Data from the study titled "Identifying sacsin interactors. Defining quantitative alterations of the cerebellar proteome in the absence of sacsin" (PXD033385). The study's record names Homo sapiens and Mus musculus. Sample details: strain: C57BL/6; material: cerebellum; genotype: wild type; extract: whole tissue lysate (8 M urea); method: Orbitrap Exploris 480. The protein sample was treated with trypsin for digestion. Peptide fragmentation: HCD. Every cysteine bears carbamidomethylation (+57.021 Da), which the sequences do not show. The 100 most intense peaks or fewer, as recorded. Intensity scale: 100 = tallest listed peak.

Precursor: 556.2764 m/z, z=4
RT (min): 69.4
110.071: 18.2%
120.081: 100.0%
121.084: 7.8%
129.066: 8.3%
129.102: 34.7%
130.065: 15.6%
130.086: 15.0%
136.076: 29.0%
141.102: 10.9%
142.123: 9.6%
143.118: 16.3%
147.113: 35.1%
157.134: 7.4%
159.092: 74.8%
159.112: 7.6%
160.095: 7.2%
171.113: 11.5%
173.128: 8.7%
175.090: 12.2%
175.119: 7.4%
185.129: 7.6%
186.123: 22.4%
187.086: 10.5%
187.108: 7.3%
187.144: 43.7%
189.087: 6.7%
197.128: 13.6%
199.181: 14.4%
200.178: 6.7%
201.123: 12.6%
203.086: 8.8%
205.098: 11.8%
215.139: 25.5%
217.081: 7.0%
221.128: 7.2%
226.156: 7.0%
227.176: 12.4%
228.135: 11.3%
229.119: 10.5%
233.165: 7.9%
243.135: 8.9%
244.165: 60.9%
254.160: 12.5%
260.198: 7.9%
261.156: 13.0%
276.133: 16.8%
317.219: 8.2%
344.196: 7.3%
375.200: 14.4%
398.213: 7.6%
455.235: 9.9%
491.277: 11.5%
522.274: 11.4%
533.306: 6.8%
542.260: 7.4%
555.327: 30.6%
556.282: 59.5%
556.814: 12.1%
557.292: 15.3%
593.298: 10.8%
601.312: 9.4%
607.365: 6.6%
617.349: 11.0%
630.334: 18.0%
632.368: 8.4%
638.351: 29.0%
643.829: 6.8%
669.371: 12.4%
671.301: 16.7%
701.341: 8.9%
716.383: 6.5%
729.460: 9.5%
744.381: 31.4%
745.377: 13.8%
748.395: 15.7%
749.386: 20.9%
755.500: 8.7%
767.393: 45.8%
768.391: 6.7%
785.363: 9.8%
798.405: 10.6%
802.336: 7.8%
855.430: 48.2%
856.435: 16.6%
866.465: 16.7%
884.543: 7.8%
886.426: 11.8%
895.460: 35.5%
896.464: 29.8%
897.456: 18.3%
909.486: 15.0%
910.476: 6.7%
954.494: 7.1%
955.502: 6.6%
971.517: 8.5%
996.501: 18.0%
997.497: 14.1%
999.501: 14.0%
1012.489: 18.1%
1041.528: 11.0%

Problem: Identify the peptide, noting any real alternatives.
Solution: FGAVFLWDTGSSVGEITGHNK
P(correct): 99%

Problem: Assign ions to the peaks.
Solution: imm(H) (110.07); imm(F) (120.08); imm(F) iso1 (121.08); y1-H2O (129.10); y1-NH3 (130.09); y1 (147.11); imm(W) (159.09); imm(W) iso1 (160.10); b2-H2O (187.09); b2 (205.10); internal-GAV (228.14); y2 (261.16); b3 (276.13); b4 (375.20); y3 (398.21); y4 (455.24); b5 (522.27); y12++ (593.30); b6-H2O (617.35); y13++ (643.83); y6 (669.37); y14++ (701.34); y15-H2O++ (785.36); y7 (798.41); y8 (855.43); y8 iso1 (856.44); y9 (954.49); y9 iso1 (955.50); y10 (1041.53)

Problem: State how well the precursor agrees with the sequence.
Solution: The theoretical m/z is 556.2774, which gives an error of -1.7 ppm.